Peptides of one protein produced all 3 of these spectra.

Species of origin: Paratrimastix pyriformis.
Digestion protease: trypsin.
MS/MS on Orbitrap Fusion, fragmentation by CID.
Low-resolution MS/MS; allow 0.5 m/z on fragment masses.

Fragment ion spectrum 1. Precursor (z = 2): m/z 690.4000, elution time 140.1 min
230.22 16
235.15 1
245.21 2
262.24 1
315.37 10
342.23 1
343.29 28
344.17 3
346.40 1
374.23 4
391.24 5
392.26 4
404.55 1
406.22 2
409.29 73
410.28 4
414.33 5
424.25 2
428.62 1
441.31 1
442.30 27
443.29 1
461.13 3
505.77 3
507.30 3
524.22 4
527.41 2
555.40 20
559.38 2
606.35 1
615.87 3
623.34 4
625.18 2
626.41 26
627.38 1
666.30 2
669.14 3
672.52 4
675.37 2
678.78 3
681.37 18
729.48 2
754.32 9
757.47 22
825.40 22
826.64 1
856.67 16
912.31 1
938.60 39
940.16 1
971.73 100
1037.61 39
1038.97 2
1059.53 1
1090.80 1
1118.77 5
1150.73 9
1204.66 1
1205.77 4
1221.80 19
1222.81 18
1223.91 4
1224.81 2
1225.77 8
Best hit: [TMT6plex]-LVLAMVDFSR (99%)
Peak annotations: 245.21 -> y2-NH3, 315.37 -> a1, 343.29 -> b1, 391.24 -> y3-H2O, 409.29 -> y3, 410.28 -> y3 M+1, 414.33 -> a2, 424.25 -> b2-H2O, 442.30 -> b2, 443.29 -> b2 M+1, 507.30 -> y4-NH3, 524.22 -> y4, 555.40 -> b3, 623.34 -> y5, 626.41 -> b4, 627.38 -> b4 M+1, 681.37 -> precursor-H2O(2+), 754.32 -> y6, 757.47 -> b5, 825.40 -> y7, 856.67 -> b6, 938.60 -> y8, 971.73 -> b7, 1037.61 -> y9, 1118.77 -> b8, 1205.77 -> b9

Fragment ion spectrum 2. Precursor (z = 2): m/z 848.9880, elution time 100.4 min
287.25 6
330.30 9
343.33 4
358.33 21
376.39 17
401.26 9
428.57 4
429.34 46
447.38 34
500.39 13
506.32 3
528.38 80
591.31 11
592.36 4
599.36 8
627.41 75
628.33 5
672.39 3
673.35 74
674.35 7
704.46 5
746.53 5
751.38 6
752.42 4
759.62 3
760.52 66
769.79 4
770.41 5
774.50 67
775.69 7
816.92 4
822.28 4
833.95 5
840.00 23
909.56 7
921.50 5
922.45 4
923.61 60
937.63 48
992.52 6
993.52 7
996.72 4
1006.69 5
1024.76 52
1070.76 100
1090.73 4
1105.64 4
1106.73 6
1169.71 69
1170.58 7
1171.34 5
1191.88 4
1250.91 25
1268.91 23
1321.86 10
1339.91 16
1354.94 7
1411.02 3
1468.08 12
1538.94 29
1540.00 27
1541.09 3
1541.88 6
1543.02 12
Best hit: [TMT6plex]-GAAVVFYSPEAK[TMT6plex] (99%)
Peak annotations: 287.25 -> b1, 330.30 -> a2, 358.33 -> b2, 376.39 -> y1, 401.26 -> a3, 429.34 -> b3, 447.38 -> y2, 500.39 -> a4, 528.38 -> b4, 599.36 -> a5, 627.41 -> b5, 628.33 -> b5 M+1, 673.35 -> y4, 674.35 -> y4 M+1, 746.53 -> a6, 760.52 -> y5, 774.50 -> b6, 775.69 -> b6 M+1, 840.00 -> precursor-H2O(2+), 909.56 -> a7, 923.61 -> y6, 937.63 -> b7, 996.72 -> a8, 1006.69 -> b8-H2O, 1024.76 -> b8, 1070.76 -> y7, 1169.71 -> y8, 1170.58 -> y8 M+1, 1250.91 -> b10 or y9-H2O, 1268.91 -> y9, 1321.86 -> b11, 1339.91 -> y10, 1411.02 -> y11

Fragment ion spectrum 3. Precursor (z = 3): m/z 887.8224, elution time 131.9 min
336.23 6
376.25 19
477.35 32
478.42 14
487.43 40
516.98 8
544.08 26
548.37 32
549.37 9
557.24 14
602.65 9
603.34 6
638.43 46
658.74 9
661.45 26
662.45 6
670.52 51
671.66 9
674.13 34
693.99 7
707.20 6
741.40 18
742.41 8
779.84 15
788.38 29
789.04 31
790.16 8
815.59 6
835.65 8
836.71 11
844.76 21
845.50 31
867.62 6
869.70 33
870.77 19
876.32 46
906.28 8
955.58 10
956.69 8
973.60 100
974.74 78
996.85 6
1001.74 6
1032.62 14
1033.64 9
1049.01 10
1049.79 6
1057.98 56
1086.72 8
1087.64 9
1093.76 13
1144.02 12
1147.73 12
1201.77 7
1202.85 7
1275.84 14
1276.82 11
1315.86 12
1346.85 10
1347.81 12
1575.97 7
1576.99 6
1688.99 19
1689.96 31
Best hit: [TMT6plex]-DVLIAQYDGAANDLPSQLATK[TMT6plex] (99%)
Peak annotations: 376.25 -> y1, 477.35 -> y2, 478.42 -> y2 M+1, 487.43 -> y7(2+), 516.98 -> b7(2+), 544.08 -> y8(2+), 548.37 -> y3, 549.37 -> y3 M+1, 557.24 -> b3, 638.43 -> b10(2+), 658.74 -> y10(2+), 661.45 -> y4, 662.45 -> y4 M+1, 670.52 -> b4, 671.66 -> b4 M+1, 674.13 -> b11(2+), 693.99 -> y11(2+), 741.40 -> b5, 742.41 -> b5 M+1, 788.38 -> b13(2+), 815.59 -> y14(2+), 844.76 -> b14(2+), 869.70 -> b6, 870.77 -> b6 M+1, 876.32 -> y6, 955.58 -> y7-H2O, 973.60 -> y7, 974.74 -> y7 M+1, 996.85 -> y17(2+), 1032.62 -> b7, 1033.64 -> b7 M+1, 1057.98 -> b18(2+), 1086.72 -> y8, 1144.02 -> b20(2+), 1147.73 -> b8, 1201.77 -> y9, 1275.84 -> b10, 1276.82 -> b10 M+1, 1315.86 -> y10, 1346.85 -> b11, 1575.97 -> b13, 1576.99 -> b13 M+1, 1688.99 -> b14

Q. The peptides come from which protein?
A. protein disulfide-isomerase (PAPYR_2003, A0ABQ8UVN5).

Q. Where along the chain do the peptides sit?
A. GAAVVFYSPEAK (172-183), LVLAMVDFSR (248-257), DVLIAQYDGAANDLPSQLATK (437-457).

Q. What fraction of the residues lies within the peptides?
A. Together they cover 43 out of 505 residues (9%).